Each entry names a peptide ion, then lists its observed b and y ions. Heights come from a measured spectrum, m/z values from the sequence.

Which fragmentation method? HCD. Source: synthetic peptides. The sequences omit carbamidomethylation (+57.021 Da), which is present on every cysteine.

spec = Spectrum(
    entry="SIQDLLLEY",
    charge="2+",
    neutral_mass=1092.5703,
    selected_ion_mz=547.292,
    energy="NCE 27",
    MZ=[182.081,201.123,311.124,329.182,424.208,444.209,557.293,670.377,783.461,912.504],
    intensity=[999,90,150,40,60,110,220,270,120,150],
    ion=["y1","b2","y2","b3","y3","b4","b5","b6","b7","b8"]
)

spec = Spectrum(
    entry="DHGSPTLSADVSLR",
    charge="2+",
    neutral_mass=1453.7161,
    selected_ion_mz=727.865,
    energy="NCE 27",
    MZ=[175.119,253.093,288.203,310.115,375.235,397.147,474.303,494.199,529.796,589.330,595.247,660.367,670.352,708.331,747.400,795.363,860.484,866.400,961.531,981.427,1058.584,1080.496,1145.616,1202.638,1280.612],
    intensity=[40,679,10,250,30,589,160,10,30,20,30,50,210,60,160,20,60,20,50,80,999,20,220,639,10],
    ion=["y1","b2","y2","b3","y3","b4","y4","b5","y10(2+)","y5","b6","y6","y13(2+)","b7","y7","b8","y8","b9","y9","b10","y10","b11","y11","y12","b13"]
)

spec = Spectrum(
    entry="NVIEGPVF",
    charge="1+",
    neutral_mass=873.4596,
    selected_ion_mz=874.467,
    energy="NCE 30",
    MZ=[214.119,265.155,327.203,362.207,419.229,456.245,513.267,548.271,661.356,709.388],
    intensity=[999,100,490,569,559,140,80,120,80,40],
    ion=["b2","y2","b3","y3","y4","b4","b5","y5","y6","b7"]
)

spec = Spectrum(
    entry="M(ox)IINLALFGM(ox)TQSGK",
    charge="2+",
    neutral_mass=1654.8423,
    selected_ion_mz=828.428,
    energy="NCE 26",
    MZ=[147.113,204.134,261.127,291.166,374.211,419.225,488.254,520.273,601.338,667.308,672.375,698.369,724.329,785.459,871.398,932.527,984.482,1055.519,1168.603,1282.646,1395.730,1452.723],
    intensity=[20,60,430,110,480,50,300,100,450,40,220,40,470,210,719,110,609,999,280,669,350,30],
    ion=["y1","y2","b2","y3","b3","y4","b4","y5","b5","y6","b6","y13(2+)","y7","b7","y8","b8","y9","y10","y11","y12","y13","b13"]
)

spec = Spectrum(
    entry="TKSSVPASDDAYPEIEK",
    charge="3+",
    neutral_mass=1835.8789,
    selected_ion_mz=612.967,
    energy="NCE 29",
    MZ=[147.113,230.150,276.155,300.671,308.171,317.182,336.190,389.239,389.703,404.214,494.733,503.282,518.282,530.251,600.335,615.335,667.809,671.372,758.404,778.398,845.894,849.435,873.431,964.462,988.458,1059.495,1079.489,1166.521,1222.559,1237.558],
    intensity=[50,60,60,50,130,10,20,90,70,20,40,300,40,20,20,999,150,80,30,340,20,160,20,110,60,120,70,80,10,20],
    ion=["y1","b2","y2","b6(2+)","y5(2+)","b3","b7(2+)","y3","y6(2+)","b4","b10(2+)","b5","y4","b11(2+)","b6","y5","y12(2+)","b7","b8","y6","b16(2+)","y7","b9","y8","b10","b11","y9","y10","b12","y11"]
)

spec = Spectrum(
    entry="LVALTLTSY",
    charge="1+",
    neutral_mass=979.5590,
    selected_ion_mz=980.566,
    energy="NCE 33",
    MZ=[182.081,213.160,269.113,284.197,370.161,397.281,483.245,498.329,584.293,611.413,712.460],
    intensity=[50,519,130,999,110,160,20,320,10,70,30],
    ion=["y1","b2","y2","b3","y3","b4","y4","b5","y5","b6","b7"]
)

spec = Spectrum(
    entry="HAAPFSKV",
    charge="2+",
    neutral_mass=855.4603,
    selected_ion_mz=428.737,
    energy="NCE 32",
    MZ=[118.086,209.103,246.181,280.140,333.213,377.193,480.282,524.262,577.334,611.294,648.372,719.409],
    intensity=[40,999,210,799,140,90,30,330,190,220,110,80],
    ion=["y1","b2","y2","b3","y3","b4","y4","b5","y5","b6","y6","y7"]
)

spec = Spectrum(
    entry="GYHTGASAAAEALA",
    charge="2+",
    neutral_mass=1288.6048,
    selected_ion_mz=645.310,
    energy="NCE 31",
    MZ=[203.139,274.176,358.151,373.167,408.685,444.204,459.199,508.725,516.220,544.244,587.257,674.289,745.326,816.363,887.401,1016.443,1087.480],
    intensity=[410,40,60,50,400,549,90,629,30,110,130,100,240,649,659,619,999],
    ion=["y2","y3","b3","b8(2+)","b9(2+)","b10(2+)","b4","b11(2+)","b5","b12(2+)","b6","b7","b8","b9","b10","b11","b12"]
)

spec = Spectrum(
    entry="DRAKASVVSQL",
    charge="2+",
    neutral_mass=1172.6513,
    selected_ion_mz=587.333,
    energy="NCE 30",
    MZ=[132.102,260.160,315.172,347.193,364.706,414.240,446.261,457.756,471.267,521.786,529.819,542.305,629.337,728.405,827.473,914.505],
    intensity=[100,300,50,350,50,150,100,100,100,450,200,100,100,400,999,300],
    ion=["y1","y2","b6(2+)","y3","b7(2+)","b8(2+)","y4","b9(2+)","b4","b10(2+)","y10(2+)","b5","b6","b7","b8","b9"]
)

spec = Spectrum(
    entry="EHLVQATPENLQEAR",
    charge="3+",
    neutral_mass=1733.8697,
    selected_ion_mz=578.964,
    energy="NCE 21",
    MZ=[175.119,246.156,252.132,267.109,304.164,308.674,339.682,365.696,375.199,380.193,390.206,478.743,503.257,529.267,560.275,607.320,616.341,616.817,678.357,730.384,779.405,859.427,956.480,1005.500],
    intensity=[10,30,10,20,30,10,70,20,50,20,250,999,160,60,30,60,40,60,180,90,220,30,350,10],
    ion=["y1","y2","y4(2+)","b2","b5(2+)","y5(2+)","b6(2+)","y6(2+)","y3","b3","b7(2+)","y8(2+)","y4","y9(2+)","b10(2+)","b5","y5","b11(2+)","b6","y6","b7","y7","y8","b9"]
)

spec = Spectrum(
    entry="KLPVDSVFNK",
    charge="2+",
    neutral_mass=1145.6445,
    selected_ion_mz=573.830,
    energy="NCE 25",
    MZ=[147.113,242.186,261.156,408.224,438.307,453.240,509.782,553.334,594.325,709.352,739.435,808.420,886.503,905.473,1000.546,1018.557],
    intensity=[40,300,30,30,10,470,120,30,50,50,20,20,30,999,20,120],
    ion=["y1","b2","y2","y3","b4","y8(2+)","y9(2+)","b5","y5","y6","b7","y7","b8","y8","b9","y9"]
)

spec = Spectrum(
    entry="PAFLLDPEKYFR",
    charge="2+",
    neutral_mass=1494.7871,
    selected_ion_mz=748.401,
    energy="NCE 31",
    MZ=[169.097,175.119,316.166,322.187,420.224,429.250,477.738,485.251,534.280,542.334,590.822,613.346,657.361,664.356,699.874,742.388,839.441,954.468,1067.552,1180.636,1321.683,1327.704,1398.742],
    intensity=[390,60,619,30,40,340,30,50,40,90,80,90,210,280,130,20,999,360,330,150,10,90,30],
    ion=["b2","y1","b3","y2","y6(2+)","b4","y7(2+)","y3","y8(2+)","b5","y9(2+)","y4","b6","y10(2+)","y11(2+)","y5","y6","y7","y8","y9","b11","y10","y11"]
)

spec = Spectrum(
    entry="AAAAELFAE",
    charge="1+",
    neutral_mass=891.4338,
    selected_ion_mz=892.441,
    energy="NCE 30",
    MZ=[143.081,148.060,214.119,219.098,285.156,366.166,414.198,479.250,527.282,608.293,674.351,745.388],
    intensity=[170,100,440,180,410,190,999,80,639,100,330,100],
    ion=["b2","y1","b3","y2","b4","y3","b5","y4","b6","y5","b7","b8"]
)